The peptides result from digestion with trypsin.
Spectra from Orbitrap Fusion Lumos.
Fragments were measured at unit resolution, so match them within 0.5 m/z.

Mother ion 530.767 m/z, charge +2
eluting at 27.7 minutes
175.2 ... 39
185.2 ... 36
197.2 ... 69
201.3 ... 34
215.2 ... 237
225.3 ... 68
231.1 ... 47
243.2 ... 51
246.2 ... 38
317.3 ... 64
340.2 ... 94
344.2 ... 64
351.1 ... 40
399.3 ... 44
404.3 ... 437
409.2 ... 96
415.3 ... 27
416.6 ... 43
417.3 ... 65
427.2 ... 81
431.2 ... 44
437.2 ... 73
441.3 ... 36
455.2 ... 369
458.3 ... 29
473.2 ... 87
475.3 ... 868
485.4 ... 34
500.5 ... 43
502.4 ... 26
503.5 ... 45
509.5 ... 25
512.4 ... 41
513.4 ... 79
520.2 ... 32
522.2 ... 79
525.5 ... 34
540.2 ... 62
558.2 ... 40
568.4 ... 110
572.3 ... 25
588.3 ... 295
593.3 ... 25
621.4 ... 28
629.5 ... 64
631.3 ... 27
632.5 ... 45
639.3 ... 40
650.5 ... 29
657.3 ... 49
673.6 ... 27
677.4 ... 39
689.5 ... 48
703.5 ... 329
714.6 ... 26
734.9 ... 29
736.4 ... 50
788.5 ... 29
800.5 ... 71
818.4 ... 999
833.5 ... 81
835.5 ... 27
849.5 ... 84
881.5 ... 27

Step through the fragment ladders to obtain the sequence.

Precursor m/z 530.767, charge 2+, neutral mass 1059.519 Da.

y series, read from the C-terminus, starting from water plus a proton (19.018):
y1 175.2: +156.2 = R
y2 246.2: +71.0 = A
y3 317.3: +71.1 = A
y4 404.3: +87.0 = S
y5 475.3: +71.0 = A
y6 588.3: +113.0 = L/I
y7 703.5: +115.2 = D
y8 818.4: +114.9 = D
What is left from the last y ion to MH+: 242.1 = a mass that would fit E + L/I, or K/Q + N

b ladder from the N-terminus, baseline proton = 1.007:
b2 243.2: +242.2 = a mass that would fit E + L/I, or K/Q + N
b4 473.2: +230.0 = a mass that would fit D + D, or E + T, or M + V
b6 657.3: +184.1 = a mass that would fit A + L/I, or P + S

Putting the steps together: (242.2 Da)DDLASAAR. This is not a full sequence. L = Leu or Ile.

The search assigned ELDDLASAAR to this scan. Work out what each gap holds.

242.2 Da is EL, whose residues add up to 242.127.
Its calculated mass is 1059.520 Da, and the precursor gives 1059.519.

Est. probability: 99%
Assignments:
175.2 y1
215.2 a2
243.2 b2
246.2 y2
317.3 y3
340.2 b3-H2O
404.3 y4
455.2 b4-H2O
458.3 y5-NH3
473.2 b4
475.3 y5
568.4 b5-H2O
588.3 y6
639.3 b6-H2O
657.3 b6
703.5 y7
800.5 y8-H2O
818.4 y8